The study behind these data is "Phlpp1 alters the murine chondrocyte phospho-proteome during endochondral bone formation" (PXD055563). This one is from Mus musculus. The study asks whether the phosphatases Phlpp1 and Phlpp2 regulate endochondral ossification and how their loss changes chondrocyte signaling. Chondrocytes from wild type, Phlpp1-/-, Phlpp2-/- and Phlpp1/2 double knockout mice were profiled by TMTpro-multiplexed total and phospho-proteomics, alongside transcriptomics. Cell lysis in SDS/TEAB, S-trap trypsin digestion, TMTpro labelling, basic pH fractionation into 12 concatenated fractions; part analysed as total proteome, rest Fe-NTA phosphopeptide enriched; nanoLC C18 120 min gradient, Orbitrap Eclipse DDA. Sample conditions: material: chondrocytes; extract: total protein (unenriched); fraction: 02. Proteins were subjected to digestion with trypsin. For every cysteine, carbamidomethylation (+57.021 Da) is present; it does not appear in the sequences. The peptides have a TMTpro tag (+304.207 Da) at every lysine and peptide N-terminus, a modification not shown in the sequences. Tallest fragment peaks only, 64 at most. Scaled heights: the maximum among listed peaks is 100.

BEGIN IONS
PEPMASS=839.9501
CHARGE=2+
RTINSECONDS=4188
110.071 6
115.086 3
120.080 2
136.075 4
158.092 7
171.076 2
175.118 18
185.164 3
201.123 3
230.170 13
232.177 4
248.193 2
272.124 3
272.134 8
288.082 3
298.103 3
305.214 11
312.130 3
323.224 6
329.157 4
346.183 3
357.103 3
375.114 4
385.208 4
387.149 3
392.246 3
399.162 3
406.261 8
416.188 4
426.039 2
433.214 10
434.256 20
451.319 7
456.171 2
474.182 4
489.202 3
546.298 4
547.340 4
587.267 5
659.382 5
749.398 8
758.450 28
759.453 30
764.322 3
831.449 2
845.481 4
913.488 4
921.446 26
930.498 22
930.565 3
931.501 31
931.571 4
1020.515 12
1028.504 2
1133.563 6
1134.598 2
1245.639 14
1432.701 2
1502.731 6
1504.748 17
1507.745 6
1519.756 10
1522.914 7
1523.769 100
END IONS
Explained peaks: 175.118 [y1 +R]; 346.183 [y3 +GN]; 433.214 [y4 +S]; 546.298 [y5 +I]; 659.382 [y6 +I]; 758.450 [y7 +V]; 930.498 [y9 +GD]; 1245.639 [y12 +ISD]; 434.256 [b1 +E]; 547.340 [b2 +I]; 749.398 [b4 +SD]; 921.446 [b6 +GD]; 1020.515 [b7 +V]; 158.092 [y1-NH3]; 272.134 [y2-NH3]; 329.157 [y3-NH3]; 416.188 [y4-NH3]; 1028.504 [y10-NH3]; 406.261 [a1]; 272.124 [internal-GDV]; 288.082 [internal-DGD]; 375.114 [internal-SDGD]; 385.208 [internal-GDVI]; 387.149 [internal-DGDV]; 305.214 [intact tag]
Possible sequences:
1) EISDGDVIISGNR: 99%
PTMs: only the fixed ones; Molecular formula: C64[13C]7H120N18[15N]2O26; Neutral mass: 1677.886 Da; Order taken from the database: S3-D4, G5-D6, G11-N12